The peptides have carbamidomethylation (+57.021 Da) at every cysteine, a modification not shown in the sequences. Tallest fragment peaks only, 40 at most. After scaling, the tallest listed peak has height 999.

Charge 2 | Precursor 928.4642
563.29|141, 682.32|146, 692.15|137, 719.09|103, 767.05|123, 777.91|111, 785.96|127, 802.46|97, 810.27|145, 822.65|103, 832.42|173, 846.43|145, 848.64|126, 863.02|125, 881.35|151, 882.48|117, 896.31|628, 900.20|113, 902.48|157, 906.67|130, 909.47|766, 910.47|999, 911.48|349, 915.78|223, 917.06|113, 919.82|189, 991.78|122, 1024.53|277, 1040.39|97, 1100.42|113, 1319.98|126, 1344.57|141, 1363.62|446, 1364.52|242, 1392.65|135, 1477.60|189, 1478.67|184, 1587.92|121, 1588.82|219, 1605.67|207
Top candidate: IHQNPELGFQEVETSK
Est. probability: 0.99
Could also be: none
Molecular formula: C81H126N22O28
Precursor error: +1.4 ppm
Explained intensity: 30%
Protein: Amidohydrolase (KP509_33G040300, A0A8T2QQ09)
Residues: 96-111
Organism: Ceratopteris richardii
Residues whose order the peaks leave open: I1-Q3, P5-E6, G8-Q10, E13-K16
Peak identities:
* 563.29 = y5+
* 692.15 = y6+
* 1024.53 = y9+
* 1363.62 = y12+
* 682.32 = y12++
* 1477.60 = y13+
* 719.09 = b6+
* 832.42 = b7+
* 1392.65 = b12+
* 863.02 = y15-H2O++
* 1605.67 = y14+ or b14-NH3+
* 1364.52 = y12+ 13C
* 1478.67 = y13+ 13C

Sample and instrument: The material is from Ceratopteris richardii. Conditions of this sample: run type: fraction series; material: frond extract; extract: native extract, size exclusion chromatography. Digestion: trypsin. Note that the instrument was Orbitrap Fusion. Low-resolution MS/MS; allow 0.5 m/z on fragment masses.